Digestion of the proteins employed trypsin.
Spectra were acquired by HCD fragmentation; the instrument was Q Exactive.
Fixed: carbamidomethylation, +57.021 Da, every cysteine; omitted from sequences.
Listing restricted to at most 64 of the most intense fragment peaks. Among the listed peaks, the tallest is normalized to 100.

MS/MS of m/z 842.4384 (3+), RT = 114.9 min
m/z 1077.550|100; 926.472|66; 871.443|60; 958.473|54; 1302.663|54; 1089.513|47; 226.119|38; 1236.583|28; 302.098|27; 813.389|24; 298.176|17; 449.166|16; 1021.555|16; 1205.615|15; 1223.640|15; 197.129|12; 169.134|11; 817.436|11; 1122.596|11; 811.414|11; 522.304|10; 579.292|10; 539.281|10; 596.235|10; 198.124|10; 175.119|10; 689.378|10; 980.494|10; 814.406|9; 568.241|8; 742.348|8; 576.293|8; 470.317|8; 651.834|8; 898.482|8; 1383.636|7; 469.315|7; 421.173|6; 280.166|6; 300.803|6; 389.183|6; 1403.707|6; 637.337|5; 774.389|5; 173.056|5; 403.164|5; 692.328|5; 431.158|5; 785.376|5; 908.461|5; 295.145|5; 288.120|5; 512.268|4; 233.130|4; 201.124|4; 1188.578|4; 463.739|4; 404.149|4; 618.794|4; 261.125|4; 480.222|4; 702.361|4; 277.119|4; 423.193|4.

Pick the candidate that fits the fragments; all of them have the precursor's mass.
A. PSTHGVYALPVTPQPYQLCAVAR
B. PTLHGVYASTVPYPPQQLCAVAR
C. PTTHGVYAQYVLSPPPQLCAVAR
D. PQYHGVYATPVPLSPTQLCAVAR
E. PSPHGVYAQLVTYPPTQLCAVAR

A: PSTHGVYALPVTPQPYQLCAVAR.

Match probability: 0.99
Annotated peaks:
169.134 → int PV-CO
175.119 → y1+
197.129 → int PV
198.124 → int PQ-CO
201.124 → int VT
226.119 → int PQ
233.130 → int PY-CO
261.125 → int PY
280.166 → int PVT-H2O
298.176 → int PVT
389.183 → int QPY
423.193 → b4+
463.739 → b9++
480.222 → b5+
512.268 → b10++
539.281 → y9++
576.293 → y5+
579.292 → b6+
651.834 → y11++
689.378 → y6+
702.361 → y12++
742.348 → b7+
813.389 → b8+
817.436 → y7+
898.482 → a9+
908.461 → b9-H2O+
926.472 → b9+
980.494 → y8+
1077.550 → y9+
1122.596 → b11+
1188.578 → y10-NH3+
1205.615 → y10+
1223.640 → b12+
1302.663 → y11+
1403.707 → y12+